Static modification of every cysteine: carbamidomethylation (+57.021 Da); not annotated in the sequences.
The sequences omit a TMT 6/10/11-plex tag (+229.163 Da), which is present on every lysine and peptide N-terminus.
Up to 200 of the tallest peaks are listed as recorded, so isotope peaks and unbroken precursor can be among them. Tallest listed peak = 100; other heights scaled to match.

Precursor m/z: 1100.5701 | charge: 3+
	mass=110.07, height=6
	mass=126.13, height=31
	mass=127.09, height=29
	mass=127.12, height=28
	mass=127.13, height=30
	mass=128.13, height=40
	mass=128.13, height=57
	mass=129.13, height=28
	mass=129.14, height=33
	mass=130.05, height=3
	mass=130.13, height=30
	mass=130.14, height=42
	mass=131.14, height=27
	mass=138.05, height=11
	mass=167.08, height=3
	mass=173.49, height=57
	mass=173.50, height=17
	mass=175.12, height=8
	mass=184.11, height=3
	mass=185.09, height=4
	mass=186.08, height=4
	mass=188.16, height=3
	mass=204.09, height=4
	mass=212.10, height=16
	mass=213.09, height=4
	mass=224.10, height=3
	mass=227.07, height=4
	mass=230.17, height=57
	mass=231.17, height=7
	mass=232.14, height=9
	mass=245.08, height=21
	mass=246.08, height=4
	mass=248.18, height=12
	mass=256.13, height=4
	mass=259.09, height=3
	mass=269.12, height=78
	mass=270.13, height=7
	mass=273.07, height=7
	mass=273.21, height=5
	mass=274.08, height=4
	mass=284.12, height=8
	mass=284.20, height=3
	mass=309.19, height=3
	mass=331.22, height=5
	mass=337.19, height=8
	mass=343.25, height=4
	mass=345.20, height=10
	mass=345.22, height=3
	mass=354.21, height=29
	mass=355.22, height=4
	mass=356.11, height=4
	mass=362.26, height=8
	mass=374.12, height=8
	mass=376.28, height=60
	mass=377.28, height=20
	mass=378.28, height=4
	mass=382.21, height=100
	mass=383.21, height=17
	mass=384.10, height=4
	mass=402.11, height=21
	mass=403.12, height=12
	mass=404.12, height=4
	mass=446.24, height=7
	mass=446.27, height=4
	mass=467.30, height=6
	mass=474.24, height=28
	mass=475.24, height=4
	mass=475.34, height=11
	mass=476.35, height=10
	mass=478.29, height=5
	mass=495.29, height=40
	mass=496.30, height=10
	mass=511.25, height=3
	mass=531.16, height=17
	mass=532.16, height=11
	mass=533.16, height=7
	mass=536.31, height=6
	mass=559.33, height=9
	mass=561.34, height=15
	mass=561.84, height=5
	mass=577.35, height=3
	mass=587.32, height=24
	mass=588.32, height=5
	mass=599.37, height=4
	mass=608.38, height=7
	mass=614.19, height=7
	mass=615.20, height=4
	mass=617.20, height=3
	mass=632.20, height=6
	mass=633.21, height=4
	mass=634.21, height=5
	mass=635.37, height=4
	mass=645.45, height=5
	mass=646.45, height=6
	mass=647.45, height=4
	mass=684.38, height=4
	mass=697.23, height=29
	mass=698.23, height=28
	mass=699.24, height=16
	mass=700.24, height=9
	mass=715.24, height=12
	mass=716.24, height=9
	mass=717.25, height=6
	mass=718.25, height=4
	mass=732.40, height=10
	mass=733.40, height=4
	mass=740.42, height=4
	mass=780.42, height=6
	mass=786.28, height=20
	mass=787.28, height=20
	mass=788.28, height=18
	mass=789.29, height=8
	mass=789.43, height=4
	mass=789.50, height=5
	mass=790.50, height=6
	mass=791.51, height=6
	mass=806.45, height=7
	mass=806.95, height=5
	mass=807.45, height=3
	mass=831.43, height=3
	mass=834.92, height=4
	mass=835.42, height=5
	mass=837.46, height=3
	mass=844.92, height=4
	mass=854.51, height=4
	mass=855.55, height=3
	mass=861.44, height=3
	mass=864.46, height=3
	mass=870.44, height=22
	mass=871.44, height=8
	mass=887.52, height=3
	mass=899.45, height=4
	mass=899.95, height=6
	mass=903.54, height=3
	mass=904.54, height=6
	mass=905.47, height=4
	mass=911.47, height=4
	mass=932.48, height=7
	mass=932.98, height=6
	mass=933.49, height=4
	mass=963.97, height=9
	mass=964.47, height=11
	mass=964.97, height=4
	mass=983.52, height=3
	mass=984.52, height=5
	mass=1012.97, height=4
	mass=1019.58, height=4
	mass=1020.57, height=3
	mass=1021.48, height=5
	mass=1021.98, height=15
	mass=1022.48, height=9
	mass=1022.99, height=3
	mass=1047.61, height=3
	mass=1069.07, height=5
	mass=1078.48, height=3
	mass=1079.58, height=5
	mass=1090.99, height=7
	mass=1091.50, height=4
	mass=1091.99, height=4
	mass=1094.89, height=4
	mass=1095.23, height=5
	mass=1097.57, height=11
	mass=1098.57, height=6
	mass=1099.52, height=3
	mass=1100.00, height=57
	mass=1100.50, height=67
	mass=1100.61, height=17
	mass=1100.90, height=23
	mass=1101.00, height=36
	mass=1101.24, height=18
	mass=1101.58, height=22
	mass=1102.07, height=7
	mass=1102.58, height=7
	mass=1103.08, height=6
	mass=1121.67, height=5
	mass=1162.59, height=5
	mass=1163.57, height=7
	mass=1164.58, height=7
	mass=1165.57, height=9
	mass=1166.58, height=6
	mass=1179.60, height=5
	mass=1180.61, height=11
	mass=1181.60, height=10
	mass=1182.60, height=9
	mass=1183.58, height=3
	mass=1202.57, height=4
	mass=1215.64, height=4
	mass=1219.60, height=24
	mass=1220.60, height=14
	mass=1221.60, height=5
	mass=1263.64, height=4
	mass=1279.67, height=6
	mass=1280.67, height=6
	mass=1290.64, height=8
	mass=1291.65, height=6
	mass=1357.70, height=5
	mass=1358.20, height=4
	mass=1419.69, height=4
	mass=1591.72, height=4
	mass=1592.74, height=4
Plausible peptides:
#1 DELPADLNPLEHDFVEDKEVCK	99%
Formula: C137[13C]12H234N31[15N]3O47S | Monoisotopic mass: 3298.7000 Da | Precursor error: -3.5 ppm | Share of listed intensity explained: 32% | Bond coverage: 13 of 21 | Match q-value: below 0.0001 | Neutral mass: 3298.688 Da | Order taken from the database: A5-D6, P9-E11, H12-D13, F14-D17, K18-E19
Explained peaks: {"376.28": "y1", "128.13": "tag reporter", "230.17": "tag ion", "130.14": "tag reporter", "128.13": "tag reporter", "129.14": "tag reporter", "126.13": "tag reporter", "127.13": "tag reporter", "130.13": "tag reporter", "474.24": "b2", "127.12": "tag reporter", "129.13": "tag reporter", "131.14": "tag reporter", "587.32": "b3", "870.44": "b6", "377.28": "y1 isotope", "561.34": "y5++", "1097.57": "b8", "345.20": "b1", "559.33": "a3", "871.44": "b6 isotope", "446.24": "a2", "231.17": "tag ion isotope", "932.48": "y11++", "806.45": "y9++", "1098.57": "b8 isotope", "110.07": "H immonium", "932.98": "y11++ isotope", "536.31": "y2", "1095.23": "prec-NH3+++ isotope", "588.32": "b3 isotope", "1121.67": "y5", "806.95": "y9++ isotope", "561.84": "y5++ isotope", "1215.64": "y16++", "933.49": "y11++ 2nd isotope", "378.28": "y1 2nd isotope", "1094.89": "prec-NH3+++", "635.37": "y3", "844.92": "b13++", "475.24": "b2 isotope", "684.38": "b4", "983.52": "b7", "807.45": "y9++ 2nd isotope"}

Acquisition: Sample source (organism): Sus scrofa domesticus. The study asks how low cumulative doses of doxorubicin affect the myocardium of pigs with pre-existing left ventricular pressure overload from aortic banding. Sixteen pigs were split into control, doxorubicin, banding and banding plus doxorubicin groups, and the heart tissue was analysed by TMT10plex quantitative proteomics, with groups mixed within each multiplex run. Recorded for this sample: strain: Large White; material: myocardial tissue. The protease used was trypsin. Instrument: Orbitrap Fusion (fragmentation by HCD).